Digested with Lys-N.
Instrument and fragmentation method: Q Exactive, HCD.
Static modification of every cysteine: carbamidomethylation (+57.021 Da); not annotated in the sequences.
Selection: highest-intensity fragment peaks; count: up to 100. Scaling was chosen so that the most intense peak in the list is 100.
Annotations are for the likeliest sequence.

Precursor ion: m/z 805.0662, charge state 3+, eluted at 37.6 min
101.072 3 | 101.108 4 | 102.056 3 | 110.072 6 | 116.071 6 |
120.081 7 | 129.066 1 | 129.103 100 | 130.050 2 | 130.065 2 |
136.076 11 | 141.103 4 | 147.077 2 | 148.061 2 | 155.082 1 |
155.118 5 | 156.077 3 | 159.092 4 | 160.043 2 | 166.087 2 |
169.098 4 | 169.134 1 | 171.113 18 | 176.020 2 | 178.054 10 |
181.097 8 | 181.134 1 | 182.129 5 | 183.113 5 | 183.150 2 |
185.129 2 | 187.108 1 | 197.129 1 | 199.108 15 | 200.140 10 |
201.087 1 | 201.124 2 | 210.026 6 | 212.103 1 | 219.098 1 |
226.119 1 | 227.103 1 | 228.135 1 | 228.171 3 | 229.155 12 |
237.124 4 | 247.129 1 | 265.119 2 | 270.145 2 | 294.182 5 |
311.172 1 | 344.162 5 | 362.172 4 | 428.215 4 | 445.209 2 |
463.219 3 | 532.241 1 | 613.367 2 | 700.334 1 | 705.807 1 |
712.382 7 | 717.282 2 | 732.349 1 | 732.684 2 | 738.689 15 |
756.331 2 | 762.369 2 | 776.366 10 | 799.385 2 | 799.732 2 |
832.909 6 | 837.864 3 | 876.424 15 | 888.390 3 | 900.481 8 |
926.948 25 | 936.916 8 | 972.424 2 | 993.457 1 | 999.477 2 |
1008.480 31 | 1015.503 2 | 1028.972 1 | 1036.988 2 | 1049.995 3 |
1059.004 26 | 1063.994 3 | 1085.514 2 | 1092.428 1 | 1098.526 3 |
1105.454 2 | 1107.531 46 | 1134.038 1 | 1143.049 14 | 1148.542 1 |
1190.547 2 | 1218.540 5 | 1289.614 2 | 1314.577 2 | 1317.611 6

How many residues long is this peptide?
It has 21 residues.

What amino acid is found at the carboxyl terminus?
L/I, leucine or isoleucine.

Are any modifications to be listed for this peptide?
No.

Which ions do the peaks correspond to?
[(229.155, "y2 +PL"), (613.367, "y5 +RDL"), (900.481, "y8 +TGE"), (1015.503, "y9 +D"), (776.366, "y13^2+"), (832.909, "y14^2+ +L"), (876.424, "y15^2+ +S"), (926.948, "y16^2+ +T"), (1008.480, "y17^2+ +Y"), (1059.004, "y18^2+ +T"), (1107.531, "y19^2+ +P"), (738.689, "y19^3+"), (1143.049, "y20^2+ +A"), (762.369, "y20^3+"), (200.140, "b2 +KA"), (999.477, "y17-18^2+"), (1049.995, "y18-18^2+"), (1098.526, "y19-18^2+"), (1134.038, "y20-18^2+"), (182.129, "b2-18"), (183.113, "b2-17"), (101.108, "a1"), (799.385, "precursor-17^3+"), (141.103, "int AP-28"), (169.098, "int AP"), (171.113, "int LG"), (181.097, "int PT-18"), (199.108, "int PT"), (201.124, "int SL"), (237.124, "int TY-28"), (265.119, "int TY"), (270.145, "int APT"), (344.162, "int PTY-18"), (362.172, "int PTY"), (463.219, "int PTYT"), (102.056, "imm(E)"), (136.076, "imm(Y)")]

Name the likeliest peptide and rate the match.
1. KAPTYTSLGCYRDTGERDLPL, 99%